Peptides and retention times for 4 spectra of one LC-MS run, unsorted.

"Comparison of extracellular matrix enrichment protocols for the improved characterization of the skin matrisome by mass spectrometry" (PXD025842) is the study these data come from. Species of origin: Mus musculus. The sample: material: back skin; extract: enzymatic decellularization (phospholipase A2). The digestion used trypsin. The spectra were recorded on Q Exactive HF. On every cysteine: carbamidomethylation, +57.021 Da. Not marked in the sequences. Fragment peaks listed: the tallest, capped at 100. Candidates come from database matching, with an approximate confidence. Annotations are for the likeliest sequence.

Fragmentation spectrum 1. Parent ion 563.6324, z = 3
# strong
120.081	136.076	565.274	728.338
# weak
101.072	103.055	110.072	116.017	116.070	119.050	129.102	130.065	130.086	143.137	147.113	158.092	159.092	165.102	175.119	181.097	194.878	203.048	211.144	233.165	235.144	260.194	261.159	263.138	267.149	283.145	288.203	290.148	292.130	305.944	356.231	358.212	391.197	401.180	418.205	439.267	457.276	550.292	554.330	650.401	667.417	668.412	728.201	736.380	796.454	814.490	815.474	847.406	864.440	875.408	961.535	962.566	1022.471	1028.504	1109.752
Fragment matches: imm Q at 101.072, b2-H2O++ at 120.081, imm Y at 136.076, y1-NH3 at 158.092, y1 at 175.119, int. PL at 211.144, int. LF-CO at 233.165, int. LF at 261.159, y4++ at 283.145, y2 at 290.148, b3 at 356.231, int. PLF at 358.212, y3-NH3 at 401.180, y3 at 418.205, b4-H2O at 439.267, b4 at 457.276, b5 at 554.330, y4 at 565.274, b6 at 667.417, y5 at 728.338, b7 at 814.490, y6 at 875.408, y7 at 1022.471
Assignment: KQVTPLFFYFQN[+0.9840]R (98%)
RT: 93.1 min

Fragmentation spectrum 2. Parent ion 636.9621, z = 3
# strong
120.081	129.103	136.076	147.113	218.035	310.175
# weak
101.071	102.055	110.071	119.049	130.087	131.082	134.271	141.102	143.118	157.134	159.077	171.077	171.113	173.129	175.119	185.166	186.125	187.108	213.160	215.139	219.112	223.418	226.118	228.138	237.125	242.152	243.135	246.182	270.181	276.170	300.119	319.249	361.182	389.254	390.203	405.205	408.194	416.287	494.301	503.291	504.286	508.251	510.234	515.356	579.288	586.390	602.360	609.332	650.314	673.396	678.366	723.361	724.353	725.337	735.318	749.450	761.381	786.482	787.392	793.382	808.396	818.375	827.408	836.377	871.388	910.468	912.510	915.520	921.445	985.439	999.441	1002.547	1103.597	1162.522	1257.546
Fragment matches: imm E at 102.055, imm F at 120.081, y1-H2O at 129.103, y1-NH3 at 130.087, imm Y at 136.076, y1 at 147.113, b3-H2O++ at 186.125, b2 at 276.170, y2 at 310.175, b3 at 389.254, y4 at 494.301, y5 at 609.332, y6 at 724.353, b6 at 761.381, y7 at 871.388, y8 at 985.439
Assignment: FKLEENYNM[+15.9949]N[+0.9840]DALYK (98%)
RT: 64.2 min

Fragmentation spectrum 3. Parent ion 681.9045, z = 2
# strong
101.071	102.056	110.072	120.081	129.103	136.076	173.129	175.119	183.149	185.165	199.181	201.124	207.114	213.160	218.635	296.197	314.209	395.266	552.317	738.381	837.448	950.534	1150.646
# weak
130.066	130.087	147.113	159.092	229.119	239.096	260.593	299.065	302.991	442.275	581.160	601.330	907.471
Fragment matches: imm Y at 136.076, int. TV-CO at 173.129, y1 at 175.119, a2 at 185.165, int. TV at 201.124, b2 at 213.160, b3-H2O at 296.197, b3 at 314.209, b4-H2O at 395.266, y4 at 552.317, y6 at 738.381, y7 at 837.448, y8 at 950.534, y10 at 1150.646
Assignment: VITVLVAN[+0.9840]YTLR (98%)
RT: 97.3 min

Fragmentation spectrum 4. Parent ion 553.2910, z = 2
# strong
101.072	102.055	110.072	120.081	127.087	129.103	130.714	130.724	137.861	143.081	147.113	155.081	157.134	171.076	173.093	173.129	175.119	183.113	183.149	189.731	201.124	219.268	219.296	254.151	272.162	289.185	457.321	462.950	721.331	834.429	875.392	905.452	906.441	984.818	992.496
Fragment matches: y1-H2O at 129.103, y1 at 147.113, a2 at 173.129, b2-H2O at 183.113, b2 at 201.124, b3-H2O at 254.151, b3 at 272.162, y3 at 289.185, y7 at 721.331, y8 at 834.429, y9 at 905.452, y10 at 992.496
Assignment: LSAITN[+0.9840]DTAAK (90%)
RT: 34.0 min